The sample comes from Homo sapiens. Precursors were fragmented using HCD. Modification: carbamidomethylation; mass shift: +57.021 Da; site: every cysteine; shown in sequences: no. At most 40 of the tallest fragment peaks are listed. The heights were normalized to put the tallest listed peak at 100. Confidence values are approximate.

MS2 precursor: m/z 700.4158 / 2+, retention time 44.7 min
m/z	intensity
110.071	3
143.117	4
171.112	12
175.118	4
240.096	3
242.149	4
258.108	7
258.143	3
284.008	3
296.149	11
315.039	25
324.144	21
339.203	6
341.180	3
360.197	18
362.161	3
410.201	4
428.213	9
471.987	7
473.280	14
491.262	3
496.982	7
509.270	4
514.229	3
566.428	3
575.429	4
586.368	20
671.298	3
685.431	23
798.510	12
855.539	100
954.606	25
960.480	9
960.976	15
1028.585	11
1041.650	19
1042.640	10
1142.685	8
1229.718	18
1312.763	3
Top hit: VASTSVGLVILGQR (prob. 99%)
Modified residues: none
Elemental formula: C61H110N18O19
Calculated mass: 1398.8195 Da
Share of listed intensity explained: 59%
Bonds covered: 10 of 13
Protein: BPI fold-containing family C protein (BPIFC, Q8NFQ6)
Position in protein: 384-397
Species: Homo sapiens
Precursor neutral mass: 1398.817 Da
Peak assignments: {"175.12": "y1 +R", "360.20": "y3 +GQ", "473.28": "y4 +L", "586.37": "y5 +I", "685.43": "y6 +V", "798.51": "y7 +L", "855.54": "y8 +G", "954.61": "y9 +V", "1142.69": "y11 +TS", "1229.72": "y12 +S", "171.11": "b2 +VA", "258.14": "b3 +S", "341.18": "b4-H2O", "428.21": "b5-H2O", "143.12": "a2"}